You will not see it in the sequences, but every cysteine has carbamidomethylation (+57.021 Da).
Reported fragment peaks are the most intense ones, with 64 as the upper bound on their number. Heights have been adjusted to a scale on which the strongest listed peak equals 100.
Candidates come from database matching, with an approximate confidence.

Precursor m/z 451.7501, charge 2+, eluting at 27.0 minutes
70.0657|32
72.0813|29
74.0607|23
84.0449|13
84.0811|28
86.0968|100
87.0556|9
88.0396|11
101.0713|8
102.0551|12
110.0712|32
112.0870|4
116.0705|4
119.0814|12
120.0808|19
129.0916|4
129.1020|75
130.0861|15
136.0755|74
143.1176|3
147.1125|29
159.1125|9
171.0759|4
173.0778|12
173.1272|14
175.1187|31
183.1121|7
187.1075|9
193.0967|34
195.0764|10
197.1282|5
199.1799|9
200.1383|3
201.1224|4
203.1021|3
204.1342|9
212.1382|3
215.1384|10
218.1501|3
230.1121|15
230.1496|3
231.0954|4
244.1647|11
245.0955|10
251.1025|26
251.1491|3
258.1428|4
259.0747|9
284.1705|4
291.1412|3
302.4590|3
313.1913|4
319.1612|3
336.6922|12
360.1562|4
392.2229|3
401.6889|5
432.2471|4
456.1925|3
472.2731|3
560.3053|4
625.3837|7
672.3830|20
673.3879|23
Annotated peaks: y1 +K = 147.1125, y2 +G = 204.1342, y3 +D = 319.1612, y4 +L = 432.2471, y5 +Q = 560.3053, y6 +L = 673.3879, b2 +TQ = 230.1121, y1-H2O = 129.1020, y1-NH3 = 130.0861, y2-NH3 = 187.1075, y7-H2O^2 = 392.2229, a1 = 74.0607, Q-NH3 immonium = 84.0449, K-NH3 immonium = 84.0811, L/I immonium = 86.0968, D immonium = 88.0396, Q immonium = 101.0713
Match: TQLQLDGK - 0.99
PTMs: none; Intensity explained: 41%; Protein match: Citrate transport protein (A0A7M6W8C2); Position in protein: 67-74; Order not fixed by the main ion series: T1-Q2

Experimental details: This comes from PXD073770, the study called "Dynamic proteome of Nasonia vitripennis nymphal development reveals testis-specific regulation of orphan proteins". Sample: Nasonia vitripennis. Digest: trypsin. For these measurements the instrument was Q Exactive HF.